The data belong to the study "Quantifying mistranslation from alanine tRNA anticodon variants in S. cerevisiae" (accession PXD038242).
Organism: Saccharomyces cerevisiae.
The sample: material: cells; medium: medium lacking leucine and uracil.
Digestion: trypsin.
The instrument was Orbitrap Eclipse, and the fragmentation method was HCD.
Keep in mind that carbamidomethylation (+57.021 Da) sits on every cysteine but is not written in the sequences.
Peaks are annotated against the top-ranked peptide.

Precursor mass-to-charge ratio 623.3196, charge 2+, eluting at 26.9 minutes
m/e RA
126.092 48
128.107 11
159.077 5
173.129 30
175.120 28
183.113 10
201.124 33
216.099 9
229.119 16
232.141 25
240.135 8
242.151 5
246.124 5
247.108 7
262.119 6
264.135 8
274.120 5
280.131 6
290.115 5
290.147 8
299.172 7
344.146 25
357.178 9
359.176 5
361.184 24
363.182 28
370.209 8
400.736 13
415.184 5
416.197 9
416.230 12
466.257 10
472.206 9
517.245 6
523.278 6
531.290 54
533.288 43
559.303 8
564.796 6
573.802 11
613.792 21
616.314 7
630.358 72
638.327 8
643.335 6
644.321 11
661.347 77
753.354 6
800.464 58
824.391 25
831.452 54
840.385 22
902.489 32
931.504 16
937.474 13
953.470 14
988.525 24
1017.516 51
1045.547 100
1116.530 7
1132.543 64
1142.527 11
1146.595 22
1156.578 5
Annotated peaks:
y(5) 661.347
y(9) 1132.543
y(6) 831.452
y(8) 1017.516
imm. K(ac)-NH3 126.092
y(4) 533.288
a(2) 201.124
y(7) 902.489
y(3) 363.182
y(1) 175.120
y(2) 232.141
b(3) 344.146
b(2) 229.119
y(6)^2 416.230
y(5)-NH3 644.321
b(6)^2 357.178
int DDAK[Acetyl] 472.206
int AK[Acetyl]Q 370.209
int K[Acetyl]MG 359.176
b(4) 415.184
Best match: IDDAK[Acetyl]QK[Acetyl]MGR (90%)
Modified residues: acetylation on K5 and acetylation on K7
Molecular formula: C51H88N16O18S
Monoisotopic mass: 1244.6183 Da
Precursor error: +5.1 ppm
Bond coverage: 9 of 9
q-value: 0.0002
Protein: V-type proton ATPase subunit D (VMA8, P32610)
Protein's organism: Saccharomyces cerevisiae
Measured neutral mass: 1244.625 Da
Residues whose order the peaks leave open: none